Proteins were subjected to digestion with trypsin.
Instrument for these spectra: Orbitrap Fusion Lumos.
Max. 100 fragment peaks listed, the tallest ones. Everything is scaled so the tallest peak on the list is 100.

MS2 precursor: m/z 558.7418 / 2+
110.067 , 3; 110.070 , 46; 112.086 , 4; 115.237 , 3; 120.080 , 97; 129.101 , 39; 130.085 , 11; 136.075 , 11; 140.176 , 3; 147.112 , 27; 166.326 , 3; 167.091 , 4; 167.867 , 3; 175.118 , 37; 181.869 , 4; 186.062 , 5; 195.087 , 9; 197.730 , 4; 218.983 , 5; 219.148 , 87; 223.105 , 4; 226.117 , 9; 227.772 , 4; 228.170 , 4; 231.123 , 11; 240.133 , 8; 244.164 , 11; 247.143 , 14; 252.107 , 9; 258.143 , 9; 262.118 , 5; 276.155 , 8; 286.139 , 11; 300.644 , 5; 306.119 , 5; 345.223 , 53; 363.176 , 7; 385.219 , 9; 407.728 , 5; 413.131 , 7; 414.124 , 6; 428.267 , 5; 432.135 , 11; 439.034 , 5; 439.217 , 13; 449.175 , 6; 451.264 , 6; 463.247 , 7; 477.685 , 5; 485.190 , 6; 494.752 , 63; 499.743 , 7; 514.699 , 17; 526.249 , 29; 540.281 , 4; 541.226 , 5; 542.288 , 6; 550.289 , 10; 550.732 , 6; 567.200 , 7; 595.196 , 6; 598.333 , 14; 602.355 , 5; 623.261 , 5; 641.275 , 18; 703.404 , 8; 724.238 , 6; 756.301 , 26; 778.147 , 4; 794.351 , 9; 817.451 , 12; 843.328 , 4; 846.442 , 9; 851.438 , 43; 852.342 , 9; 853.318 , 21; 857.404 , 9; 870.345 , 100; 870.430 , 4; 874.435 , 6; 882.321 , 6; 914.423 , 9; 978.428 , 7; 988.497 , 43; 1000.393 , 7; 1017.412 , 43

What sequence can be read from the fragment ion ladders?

The precursor sits at m/z 558.7418 with charge 2+, so the neutral mass is 1115.469 Da.

Beginning at water plus a proton (19.018), read the y ions from the C-terminus:
y1 147.112: +128.094 = K
y2 276.155: +129.043 = E
y3 439.217: +163.062 = Y
y4 526.249: +87.032 = S
y5 641.275: +115.026 = D
y6 756.301: +115.026 = D
y7 870.345: +114.044 = N
y8 1017.412: +147.067 = F
The whole peptide (MH+) lies 99.06 above the last y ion, matching V

The matched peptide reads VFNDDSYEK and has a calculated mass of 1115.477 Da.

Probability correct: 99%
Marked peaks: y(7) (870.345), immonium F (120.080), a(2) (219.148), y(8) (1017.412), y(1)-H2O (129.101), y(4) (526.249), y(1) (147.112), y(6) (756.301), y(7)-NH3 (853.318), y(5) (641.275), b(2) (247.143), y(3) (439.217), int(NDDS) (432.135), y(1)-NH3 (130.085), immonium Y (136.075), y(2)-H2O (258.143), y(2) (276.155), y(8)-NH3 (1000.393), int(FN) (262.118), y(5)-H2O (623.261)